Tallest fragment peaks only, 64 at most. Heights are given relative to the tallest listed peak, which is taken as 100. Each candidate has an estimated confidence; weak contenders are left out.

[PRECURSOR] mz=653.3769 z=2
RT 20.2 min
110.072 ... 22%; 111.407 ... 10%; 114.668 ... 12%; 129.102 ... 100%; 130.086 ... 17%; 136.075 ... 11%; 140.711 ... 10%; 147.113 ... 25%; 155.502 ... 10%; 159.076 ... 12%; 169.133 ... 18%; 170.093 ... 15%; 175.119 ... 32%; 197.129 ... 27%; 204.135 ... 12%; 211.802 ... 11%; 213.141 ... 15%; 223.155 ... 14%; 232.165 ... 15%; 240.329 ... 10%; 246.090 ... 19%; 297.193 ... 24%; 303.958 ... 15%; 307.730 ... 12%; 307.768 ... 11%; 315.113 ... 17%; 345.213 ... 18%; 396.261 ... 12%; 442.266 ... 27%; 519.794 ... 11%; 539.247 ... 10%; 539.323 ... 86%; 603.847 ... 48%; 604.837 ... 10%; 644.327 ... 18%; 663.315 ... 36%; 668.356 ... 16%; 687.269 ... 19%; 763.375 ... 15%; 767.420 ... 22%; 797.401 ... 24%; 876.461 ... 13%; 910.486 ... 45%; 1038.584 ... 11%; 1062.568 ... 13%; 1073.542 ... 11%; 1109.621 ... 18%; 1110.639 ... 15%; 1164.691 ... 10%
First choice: VPAKIEEPPPTK
Probability correct: 99%
Bonds covered: 10 of 11 | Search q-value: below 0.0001 | Protein: Titin (Ttn, A2ASS6) | Position in protein: 10443-10454 | Protein's organism: Mus musculus | Observed mass: 1304.739 Da | Order not shown by the fragments: P10-T11
Explained peaks:
129.102 → y1-H2O
130.086 → y1-NH3
147.113 → y1
169.133 → a2
197.129 → b2
297.193 → internal PAK
345.213 → y3
396.261 → b4
442.266 → y4
519.794 → y9^2
539.323 → y5
603.847 → y11^2
668.356 → y6
767.420 → b7
797.401 → y7
910.486 → y8
1038.584 → y9
1109.621 → y10

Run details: Taxonomy: Mus musculus. The enzyme used for digestion was trypsin. How were the spectra acquired? On Q Exactive HF, using HCD.